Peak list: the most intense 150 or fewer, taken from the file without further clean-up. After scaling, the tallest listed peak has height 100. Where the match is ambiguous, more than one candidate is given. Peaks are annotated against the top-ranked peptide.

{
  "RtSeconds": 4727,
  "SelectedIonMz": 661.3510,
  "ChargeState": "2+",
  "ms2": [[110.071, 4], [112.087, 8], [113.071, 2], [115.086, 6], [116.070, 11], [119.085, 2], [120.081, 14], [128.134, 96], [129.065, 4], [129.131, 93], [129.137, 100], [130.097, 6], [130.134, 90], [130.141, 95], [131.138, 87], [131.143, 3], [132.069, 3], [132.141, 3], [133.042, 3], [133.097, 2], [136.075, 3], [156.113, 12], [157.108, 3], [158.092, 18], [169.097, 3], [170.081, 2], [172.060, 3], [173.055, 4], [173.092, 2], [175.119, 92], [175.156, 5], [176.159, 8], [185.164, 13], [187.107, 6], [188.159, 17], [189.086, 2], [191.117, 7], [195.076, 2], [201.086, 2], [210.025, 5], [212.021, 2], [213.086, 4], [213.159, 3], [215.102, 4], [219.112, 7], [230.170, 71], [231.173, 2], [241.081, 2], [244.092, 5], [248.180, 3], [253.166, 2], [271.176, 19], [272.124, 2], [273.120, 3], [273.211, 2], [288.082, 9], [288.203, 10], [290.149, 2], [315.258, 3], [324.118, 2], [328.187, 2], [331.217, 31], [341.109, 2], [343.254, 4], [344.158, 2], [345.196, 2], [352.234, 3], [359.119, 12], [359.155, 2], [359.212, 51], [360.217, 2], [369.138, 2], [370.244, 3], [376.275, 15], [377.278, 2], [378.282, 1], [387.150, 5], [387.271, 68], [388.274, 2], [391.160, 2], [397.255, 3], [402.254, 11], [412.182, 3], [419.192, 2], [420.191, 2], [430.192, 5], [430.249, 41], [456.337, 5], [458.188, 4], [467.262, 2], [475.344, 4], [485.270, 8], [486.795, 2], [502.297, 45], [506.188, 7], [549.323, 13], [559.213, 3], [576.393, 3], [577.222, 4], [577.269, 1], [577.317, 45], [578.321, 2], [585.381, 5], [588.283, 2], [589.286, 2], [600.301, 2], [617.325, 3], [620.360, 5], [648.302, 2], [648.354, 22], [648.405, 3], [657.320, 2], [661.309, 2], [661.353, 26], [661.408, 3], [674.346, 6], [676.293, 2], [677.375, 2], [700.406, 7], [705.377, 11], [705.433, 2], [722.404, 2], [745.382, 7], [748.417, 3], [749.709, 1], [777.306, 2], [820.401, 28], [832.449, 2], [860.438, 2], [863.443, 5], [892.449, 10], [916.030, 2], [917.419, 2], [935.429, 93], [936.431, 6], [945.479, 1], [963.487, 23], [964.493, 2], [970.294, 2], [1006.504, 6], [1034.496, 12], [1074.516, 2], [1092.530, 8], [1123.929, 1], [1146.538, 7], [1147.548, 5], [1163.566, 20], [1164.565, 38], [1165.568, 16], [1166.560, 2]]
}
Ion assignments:
175.119,y1 +R
288.203,y2 +I
387.271,y3 +V
502.297,y4 +D
617.325,y5 +D
674.346,y6 +G
745.382,y7 +A
892.449,y8 +F
963.487,y9 +A
359.212,b1 +(+229.16)-E
430.249,b2 +A
577.317,b3 +F
648.354,b4 +A
705.377,b5 +G
820.401,b6 +D
935.429,b7 +D
1034.496,b8 +V
157.108,y1-H2O
158.092,y1-NH3
271.176,y2-NH3
370.244,y3-NH3
485.270,y4-NH3
600.301,y5-NH3
657.320,y6-NH3
945.479,y9-H2O
917.419,b7-H2O
331.217,a1
402.254,a2
549.323,a3
620.360,a4
1006.504,a8
661.353,parent(2+)
129.065,int(AG)
173.055,int(GD)
185.164,int(VI-CO)
187.107,int(DV-CO)
191.117,int(AF-CO)
213.159,int(VI)
215.102,int(DV)
219.112,int(AF)
244.092,int(AGD)
288.082,int(GDD)
290.149,int(AFA)
328.187,int(DVI)
359.119,int(AGDD)
387.150,int(GDDV)
391.160,int(FAGD)
112.087,immonium R-NH3
120.081,immonium F
230.170,tag ion
128.134,reporter
129.131,reporter
129.137,reporter
130.134,reporter
130.141,reporter
131.138,reporter
131.143,reporter
132.141,reporter+i
231.173,tag ion+i
360.217,b1+i
388.274,y3+i
578.321,b3+i
936.431,b7+i
964.493,y9+i
Best match: (+229.16)-EAFAGDDVIR
Confidence in the match: 99%
Formula: C55[13C]4H93N14[15N]O19; Calculated mass: 1320.6877 Da; Error: -0.2 ppm; Share of listed intensity explained: 81%; Cleavages seen: 9 of 9; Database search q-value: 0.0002; Neutral mass: 1320.687 Da; Order not fixed by the main ion series: none

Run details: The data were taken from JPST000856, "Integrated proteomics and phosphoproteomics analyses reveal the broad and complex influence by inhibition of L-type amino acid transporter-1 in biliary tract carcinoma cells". The biological source of the sample is Homo sapiens. Recorded for this sample: strain: KKU-213; material: biliary tract cancer cells; extract: whole proteome. Enzymatic digestion was performed using trypsin. Instrument | Q Exactive.